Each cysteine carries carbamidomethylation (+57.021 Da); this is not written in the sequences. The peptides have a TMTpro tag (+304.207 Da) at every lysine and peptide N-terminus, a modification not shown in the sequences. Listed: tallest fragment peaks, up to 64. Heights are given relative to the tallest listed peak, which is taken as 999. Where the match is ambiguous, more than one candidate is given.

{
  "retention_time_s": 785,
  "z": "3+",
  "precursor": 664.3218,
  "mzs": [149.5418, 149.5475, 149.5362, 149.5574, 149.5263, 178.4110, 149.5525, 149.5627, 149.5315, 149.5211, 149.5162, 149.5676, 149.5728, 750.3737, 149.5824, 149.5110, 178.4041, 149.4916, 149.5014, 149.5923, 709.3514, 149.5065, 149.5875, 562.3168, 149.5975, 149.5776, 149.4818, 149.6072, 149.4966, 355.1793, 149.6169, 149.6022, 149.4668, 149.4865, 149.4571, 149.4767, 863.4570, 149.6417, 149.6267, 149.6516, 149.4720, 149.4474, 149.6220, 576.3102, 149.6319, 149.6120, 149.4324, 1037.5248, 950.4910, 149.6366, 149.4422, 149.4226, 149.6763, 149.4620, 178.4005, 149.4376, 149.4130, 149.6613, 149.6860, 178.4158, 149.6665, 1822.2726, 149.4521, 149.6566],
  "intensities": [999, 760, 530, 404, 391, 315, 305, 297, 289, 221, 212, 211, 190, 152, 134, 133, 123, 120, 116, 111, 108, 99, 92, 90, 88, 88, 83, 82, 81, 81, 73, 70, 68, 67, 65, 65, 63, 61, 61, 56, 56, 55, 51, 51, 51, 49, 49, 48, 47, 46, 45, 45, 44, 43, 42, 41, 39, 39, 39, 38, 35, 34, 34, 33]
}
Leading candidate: EQM[Oxidation]MNSSISSGSGSLR, 0.90
Calculated monoisotopic mass: 1989.9420 Da; Error: +0.8 ppm; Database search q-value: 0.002; From protein: Disks large homolog 1 (DLG1, Q12959); Taxon: Homo sapiens; Order taken from the database: E1-Q2, M4-N5, G11-R16
Peak identities:
- 562.3168: b(2)
- 576.3102: y(6)
- 709.3514: b(3)
- 750.3737: y(8)
- 863.4570: y(9)
- 950.4910: y(10)
- 1037.5248: y(11)

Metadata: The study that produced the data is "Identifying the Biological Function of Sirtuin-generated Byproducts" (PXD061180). Species of origin: Homo sapiens. Experimental condition: strain: HCT116; material: cell lysate; extract: soluble fraction after 48-58 °C heat gradient; multiplexed treatments: water control, O-acetyl-ADP-ribose, ADP-ribose, nicotinamide, NAD, AMP (1 mM each). The proteins underwent trypsin digestion. The measurements used Orbitrap Fusion Lumos as the mass spectrometer and HCD for fragmentation.